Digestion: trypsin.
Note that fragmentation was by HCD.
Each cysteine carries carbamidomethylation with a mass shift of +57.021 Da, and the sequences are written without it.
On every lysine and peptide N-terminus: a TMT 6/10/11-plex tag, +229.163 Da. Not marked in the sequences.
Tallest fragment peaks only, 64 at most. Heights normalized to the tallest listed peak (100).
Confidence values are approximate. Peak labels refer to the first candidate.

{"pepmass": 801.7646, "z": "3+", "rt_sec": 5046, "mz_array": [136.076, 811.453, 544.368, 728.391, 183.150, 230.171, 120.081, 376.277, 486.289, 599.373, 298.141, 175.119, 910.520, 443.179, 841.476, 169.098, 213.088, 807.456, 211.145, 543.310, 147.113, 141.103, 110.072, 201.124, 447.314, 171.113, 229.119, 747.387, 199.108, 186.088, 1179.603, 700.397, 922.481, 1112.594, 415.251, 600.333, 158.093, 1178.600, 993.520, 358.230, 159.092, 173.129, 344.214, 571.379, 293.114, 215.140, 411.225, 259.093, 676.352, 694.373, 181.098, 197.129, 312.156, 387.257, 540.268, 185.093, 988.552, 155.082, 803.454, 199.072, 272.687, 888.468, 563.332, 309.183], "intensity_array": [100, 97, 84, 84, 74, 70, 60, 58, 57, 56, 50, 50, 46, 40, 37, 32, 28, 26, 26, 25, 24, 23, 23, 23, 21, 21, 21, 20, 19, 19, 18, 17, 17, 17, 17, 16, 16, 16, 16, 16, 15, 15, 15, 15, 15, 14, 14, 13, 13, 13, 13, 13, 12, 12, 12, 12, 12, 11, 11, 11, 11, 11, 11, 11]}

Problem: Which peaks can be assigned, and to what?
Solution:
y1 +R	175.12
y5	563.33
y6 +M	694.37
y7 +L	807.46
y8 +D	922.48
y9 +A	993.52
y11 +GQ	1178.60
b1 +N	344.21
b2 +A	415.25
b3 +Q	543.31
b4 +G	600.33
b5 +Q	728.39
b6 +I	841.48
b9 +VGD	1112.59
y1-NH3	158.09
a2	387.26
a5	700.40
F immonium	120.08
cleaved tag	230.17
y11 M+1	1179.60

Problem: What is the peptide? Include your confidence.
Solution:
#1 NAQGQIVGDLGQADLMFVAAR | 0.90